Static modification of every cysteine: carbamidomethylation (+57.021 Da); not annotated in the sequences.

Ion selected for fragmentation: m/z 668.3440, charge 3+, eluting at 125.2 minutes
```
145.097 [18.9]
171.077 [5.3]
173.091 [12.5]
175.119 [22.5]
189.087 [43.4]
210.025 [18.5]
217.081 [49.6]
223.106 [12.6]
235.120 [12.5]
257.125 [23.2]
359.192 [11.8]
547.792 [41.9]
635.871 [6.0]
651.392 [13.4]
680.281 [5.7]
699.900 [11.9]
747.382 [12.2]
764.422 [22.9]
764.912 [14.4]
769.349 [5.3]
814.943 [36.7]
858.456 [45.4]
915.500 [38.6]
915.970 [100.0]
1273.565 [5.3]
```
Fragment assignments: 175.119 [y1] | 635.871 [y11^2] | 699.900 [y12^2] | 764.422 [y13^2] | 814.943 [y14^2] | 858.456 [y15^2] | 915.970 [y16^2] | 173.091 [b2] | 145.097 [a2] | 171.077 [int(ST-18)] | 189.087 [int(ST)] | 217.081 [int(TD)] | 257.125 [int(QQ)]
Match: ATDSTEQAREQQALSVLR (confidence 0.90)
PTMs: none | Molecular formula: C81H139N27O32 | Theoretical neutral mass: 2002.0079 Da | Share of listed intensity explained: 67% | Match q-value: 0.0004 | Protein's organism: Pseudomonas putida | Measured neutral mass: 2002.010 Da | Order not shown by the fragments: A1-T2, A8-L17

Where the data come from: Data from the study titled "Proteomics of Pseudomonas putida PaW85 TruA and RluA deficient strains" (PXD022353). The sample derives from Pseudomonas putida KT2440. Experimental condition: strain: PaW85 (KT2440 isogenic); material: whole cells; genotype: truA deletion; medium: M9 glucose + casamino acids; time: mid-log phase. Protein digestion was performed with trypsin. Spectra were acquired on LTQ Orbitrap XL.